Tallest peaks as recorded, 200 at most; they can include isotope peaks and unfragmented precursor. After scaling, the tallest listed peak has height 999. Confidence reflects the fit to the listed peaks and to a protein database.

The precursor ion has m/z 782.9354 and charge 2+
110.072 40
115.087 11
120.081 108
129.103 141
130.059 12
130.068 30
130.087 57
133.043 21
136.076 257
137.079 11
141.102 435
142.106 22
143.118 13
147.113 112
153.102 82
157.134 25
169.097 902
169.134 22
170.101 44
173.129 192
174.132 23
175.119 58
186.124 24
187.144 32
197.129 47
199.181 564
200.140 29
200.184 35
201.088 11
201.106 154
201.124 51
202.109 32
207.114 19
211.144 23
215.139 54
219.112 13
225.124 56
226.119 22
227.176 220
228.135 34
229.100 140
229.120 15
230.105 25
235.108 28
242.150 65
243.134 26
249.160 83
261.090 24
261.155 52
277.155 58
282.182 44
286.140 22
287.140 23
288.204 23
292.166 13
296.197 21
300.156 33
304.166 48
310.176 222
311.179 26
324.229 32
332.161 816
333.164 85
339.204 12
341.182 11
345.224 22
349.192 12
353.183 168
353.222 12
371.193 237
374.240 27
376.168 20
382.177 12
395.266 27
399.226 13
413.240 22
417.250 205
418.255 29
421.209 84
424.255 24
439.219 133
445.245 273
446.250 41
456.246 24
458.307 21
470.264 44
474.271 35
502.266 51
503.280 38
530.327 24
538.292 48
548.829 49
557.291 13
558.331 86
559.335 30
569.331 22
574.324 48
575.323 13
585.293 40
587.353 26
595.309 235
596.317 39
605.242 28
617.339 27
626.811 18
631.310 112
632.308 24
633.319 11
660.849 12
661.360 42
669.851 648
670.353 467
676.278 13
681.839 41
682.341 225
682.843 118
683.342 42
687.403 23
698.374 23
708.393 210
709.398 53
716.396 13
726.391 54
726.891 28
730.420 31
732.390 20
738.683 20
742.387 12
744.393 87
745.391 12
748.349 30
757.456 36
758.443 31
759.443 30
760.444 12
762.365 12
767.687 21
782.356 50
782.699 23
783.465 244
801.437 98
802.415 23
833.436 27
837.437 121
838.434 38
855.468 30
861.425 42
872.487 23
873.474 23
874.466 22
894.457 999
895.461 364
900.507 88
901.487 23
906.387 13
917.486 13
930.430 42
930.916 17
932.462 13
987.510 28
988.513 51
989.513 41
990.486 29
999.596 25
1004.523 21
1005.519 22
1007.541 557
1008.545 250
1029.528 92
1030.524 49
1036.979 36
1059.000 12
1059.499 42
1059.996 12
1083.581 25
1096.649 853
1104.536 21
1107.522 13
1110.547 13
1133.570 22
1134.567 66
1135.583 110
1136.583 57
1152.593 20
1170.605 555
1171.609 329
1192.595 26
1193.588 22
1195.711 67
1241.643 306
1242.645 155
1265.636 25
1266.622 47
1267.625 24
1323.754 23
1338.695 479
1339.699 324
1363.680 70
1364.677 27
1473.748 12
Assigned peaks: 147.113 [y1] | 310.176 [y2] | 439.219 [y3] | 538.292 [y4] | 595.309 [y5] | 708.393 [y6] | 837.437 [y7] | 894.457 [y8] | 1007.541 [y9] | 1170.605 [y10] | 1241.643 [y11] | 1338.695 [y12] | 669.851 [y12^2] | 726.391 [y13^2] | 227.176 [b2] | 324.229 [b3] | 395.266 [b4] | 558.331 [b5] | 129.103 [y1-H2O] | 130.087 [y1-NH3] | 292.166 [y2-H2O] | 421.209 [y3-H2O] | 1152.593 [y10-H2O] | 660.849 [y12-H2O^2] | 199.181 [a2] | 530.327 [a5] | 141.102 [internal-PA-CO] | 169.097 [internal-PA] | 201.124 [internal-VE-CO] | 207.114 [internal-AY-CO] | 211.144 [internal-LP] | 215.139 [internal-EL-CO] | 225.124 [internal-EL-H2O] | 229.120 [internal-VE] | 235.108 [internal-AY] | 243.134 [internal-EL] | 249.160 [internal-YL-CO] | 277.155 [internal-YL] | 282.182 [internal-LPA] | 286.140 [internal-GVE] | 300.156 [internal-LGE] | 332.161 [internal-PAY] | 399.226 [internal-ELGV] | 413.240 [internal-LGEL] | 445.245 [internal-LPAY] | 502.266 [internal-PAYLG] | 631.310 [internal-PAYLGE] | 136.076 [immonium Y] | 137.079 [immonium Y iso1] | 142.106 [internal-PA-CO iso1] | 170.101 [internal-PA iso1] | 200.184 [a2 iso1] | 311.179 [y2 iso1] | 333.164 [internal-PAY iso1] | 446.250 [internal-LPAY iso1] | 559.335 [b5 iso1] | 596.317 [y5 iso1] | 632.308 [internal-PAYLGE iso1] | 633.319 [internal-PAYLGE iso2] | 670.353 [y12^2 iso1] | 709.398 [y6 iso1] | 726.891 [y13^2 iso1] | 838.434 [y7 iso1] | 895.461 [y8 iso1] | 1008.545 [y9 iso1] | 1171.609 [y10 iso1] | 1242.645 [y11 iso1] | 1339.699 [y12 iso1]
Peptide: ILPAYLGELGVEYK - confident, 99%
Mods: none; Monoisotopic mass: 1563.8548 Da; Error: +0.9 ppm; Protein match: tRNA-cytidine(32) 2-sulfurtransferase (ttcA, Q7N3Y7); Observed mass: 1563.856 Da

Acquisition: Organism: Photorhabdus laumondii. Peptides were generated by digestion with trypsin. MS instrument: Q Exactive.